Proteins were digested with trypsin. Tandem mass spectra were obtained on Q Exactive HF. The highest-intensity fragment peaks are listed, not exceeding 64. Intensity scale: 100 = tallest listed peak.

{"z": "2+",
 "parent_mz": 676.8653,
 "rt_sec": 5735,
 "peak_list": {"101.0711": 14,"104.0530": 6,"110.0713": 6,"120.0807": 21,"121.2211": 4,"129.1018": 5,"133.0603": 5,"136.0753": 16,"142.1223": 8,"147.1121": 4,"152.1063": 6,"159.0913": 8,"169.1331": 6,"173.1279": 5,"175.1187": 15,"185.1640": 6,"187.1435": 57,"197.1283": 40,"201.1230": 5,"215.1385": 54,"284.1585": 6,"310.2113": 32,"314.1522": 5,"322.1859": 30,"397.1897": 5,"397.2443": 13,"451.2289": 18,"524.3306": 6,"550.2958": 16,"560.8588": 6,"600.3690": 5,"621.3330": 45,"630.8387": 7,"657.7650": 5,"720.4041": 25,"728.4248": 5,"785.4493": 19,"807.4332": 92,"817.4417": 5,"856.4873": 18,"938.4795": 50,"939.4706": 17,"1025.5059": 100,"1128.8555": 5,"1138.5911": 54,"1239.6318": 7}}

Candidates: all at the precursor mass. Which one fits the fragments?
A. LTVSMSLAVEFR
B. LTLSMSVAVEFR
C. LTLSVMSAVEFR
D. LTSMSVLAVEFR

B
Matching b and y ions: 8 for A, 12 for B, 10 for C and 8 for D.

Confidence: confident, 99%
Annotated peaks:
m/z 175.12: y1
m/z 322.19: y2
m/z 451.23: y3
m/z 550.30: y4
m/z 621.33: y5
m/z 720.40: y6
m/z 807.43: y7
m/z 938.48: y8
m/z 1025.51: y9
m/z 1138.59: y10
m/z 1239.63: y11
m/z 215.14: b2
m/z 197.13: b2-18
m/z 310.21: b3-18
m/z 397.24: b4-18
m/z 187.14: a2
m/z 173.13: int LS-28
m/z 201.12: int LS
m/z 104.05: imm. M
m/z 120.08: imm. F